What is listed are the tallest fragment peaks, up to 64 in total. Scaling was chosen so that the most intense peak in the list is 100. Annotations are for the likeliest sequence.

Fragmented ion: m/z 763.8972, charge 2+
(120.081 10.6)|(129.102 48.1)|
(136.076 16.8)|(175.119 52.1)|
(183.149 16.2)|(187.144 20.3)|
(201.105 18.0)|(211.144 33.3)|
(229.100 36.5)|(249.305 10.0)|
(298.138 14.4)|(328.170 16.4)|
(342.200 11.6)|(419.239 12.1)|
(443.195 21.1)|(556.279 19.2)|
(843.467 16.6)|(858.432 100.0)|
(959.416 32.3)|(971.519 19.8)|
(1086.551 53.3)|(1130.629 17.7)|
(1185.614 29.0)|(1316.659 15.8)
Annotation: 175.119 (y1); 183.149 (a2); 201.105 (int PM-CO); 211.144 (b2); 229.100 (int PM); 328.170 (int PMV); 443.195 (int PMVD); 556.279 (b5); 858.432 (y8); 971.519 (y9); 1086.551 (y10); 1185.614 (y11); 1316.659 (y12)
Candidate sequences: {"IPMVDLPLGATEDR": "90%"}
Modified residues: none | Elemental formula: C66H111N17O22S | Theoretical neutral mass: 1525.7810 Da | Mass error: -0.8 ppm | Backbone bonds with an ion: 6 of 13 | Neutral mass: 1525.780 Da

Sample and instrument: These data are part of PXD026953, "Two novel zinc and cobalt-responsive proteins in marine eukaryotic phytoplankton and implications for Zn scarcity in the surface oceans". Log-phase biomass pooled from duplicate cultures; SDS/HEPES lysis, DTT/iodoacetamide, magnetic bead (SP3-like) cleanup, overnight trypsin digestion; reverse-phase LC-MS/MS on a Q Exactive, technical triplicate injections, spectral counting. Conditions of this sample: organism: Thalassiosira pseudonana; strain: CCMP1335; material: whole cells; treatment: zinc added (no cobalt); time: log phase; medium: EDTA-buffered trace metal seawater medium. The proteins were cleaved with trypsin. Which instrument? Q Exactive.